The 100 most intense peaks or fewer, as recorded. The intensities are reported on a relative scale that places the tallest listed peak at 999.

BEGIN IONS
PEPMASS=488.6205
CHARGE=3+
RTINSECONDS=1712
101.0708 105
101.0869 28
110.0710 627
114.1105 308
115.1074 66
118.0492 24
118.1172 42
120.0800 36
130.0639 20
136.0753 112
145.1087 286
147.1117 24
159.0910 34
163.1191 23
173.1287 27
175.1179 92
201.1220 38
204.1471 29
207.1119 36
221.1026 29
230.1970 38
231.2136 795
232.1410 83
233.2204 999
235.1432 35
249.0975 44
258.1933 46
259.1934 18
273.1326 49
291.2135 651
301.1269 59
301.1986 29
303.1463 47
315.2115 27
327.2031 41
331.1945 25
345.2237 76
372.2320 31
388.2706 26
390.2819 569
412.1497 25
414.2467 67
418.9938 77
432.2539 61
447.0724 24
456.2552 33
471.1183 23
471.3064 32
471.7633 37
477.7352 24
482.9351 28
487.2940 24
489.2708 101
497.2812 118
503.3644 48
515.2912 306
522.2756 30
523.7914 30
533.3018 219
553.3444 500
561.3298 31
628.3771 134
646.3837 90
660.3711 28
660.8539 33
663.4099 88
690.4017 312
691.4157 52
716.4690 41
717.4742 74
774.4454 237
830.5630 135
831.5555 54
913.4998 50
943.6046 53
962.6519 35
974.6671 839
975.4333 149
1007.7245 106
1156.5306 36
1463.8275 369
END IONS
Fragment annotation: y1 at 291.2135; y2 at 390.2819; y3 at 553.3444; y4 at 690.4017; b1 at 232.1410; b2 at 345.2237; b3 at 432.2539; b4 at 533.3018; b5 at 646.3837; b6 at 774.4454; b7++ at 456.2552; b3-H2O at 414.2467; b4-H2O at 515.2912; b5-H2O at 628.3771; a1 at 204.1471; int. LS-CO at 173.1287; int. LS at 201.1220; int. HY-CO at 273.1326; int. HY at 301.1269; immonium Q at 101.0708; immonium H at 110.0710; immonium Y at 136.0753; intact tag at 145.1087; tag reporter at 114.1105; tag reporter at 115.1074
Potential peptides:
1. (itraq4)-SLSTLQHYVK(itraq4) (prob. 0.99)
Mods: an iTRAQ 4-plex tag on the N-terminus and an iTRAQ 4-plex tag on K10; Formula: C61[13C]6H110N16[15N]2O18; Precursor mass error: +0.6 ppm; Intensity explained: 48%; Specificity: one end was not made by the enzyme; Residues the ladder does not order: none

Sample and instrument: Species in the dataset: Triticum aestivum and Triticum turgidum subsp. durum. Sample details: material: wholemeal flour (grain); extract: total extractable protein (50% 1-propanol, Tris-HCl, DTT), tryptic peptides; itraq mix: control cultivar (114, 116) and ATI-silenced line (115, 117). Enzyme: trypsin. Acquired on Q Exactive HF.